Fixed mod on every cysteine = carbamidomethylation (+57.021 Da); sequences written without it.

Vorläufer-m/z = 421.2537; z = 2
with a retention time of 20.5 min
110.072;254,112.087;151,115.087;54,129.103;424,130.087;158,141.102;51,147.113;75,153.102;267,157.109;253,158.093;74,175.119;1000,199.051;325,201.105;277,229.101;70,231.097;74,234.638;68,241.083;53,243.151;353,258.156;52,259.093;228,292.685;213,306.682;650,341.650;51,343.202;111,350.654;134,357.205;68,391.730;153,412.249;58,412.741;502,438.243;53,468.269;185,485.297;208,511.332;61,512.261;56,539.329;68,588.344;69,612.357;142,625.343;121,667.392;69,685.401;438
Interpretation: RPATLQR (very likely, 95%)
PTMs: none
Chemical formula: C35H64N14O10
Monoisotopic mass: 840.4930 Da
Intensity explained: 37%
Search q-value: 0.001
Protein: TBC1 domain family member 22A (TBC1D22A, Q8WUA7)
Measured neutral mass: 840.493 Da
Annotation: 175.12 is y1; 588.34 is y5; 685.40 is y6; 343.20 is y6^2+; 539.33 is b5; 667.39 is b6; 157.11 is y1-H2O; 158.09 is y1-NH3; 511.33 is a5; 412.25 is precursor-H2O^2+; 412.74 is precursor-NH3^2+; 112.09 is immonium R-NH3

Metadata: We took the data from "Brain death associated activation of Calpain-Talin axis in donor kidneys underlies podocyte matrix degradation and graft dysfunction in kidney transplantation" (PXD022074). Species of origin: Homo sapiens. Cleavage enzyme: trypsin. The mass spectrometer was Q Exactive HF.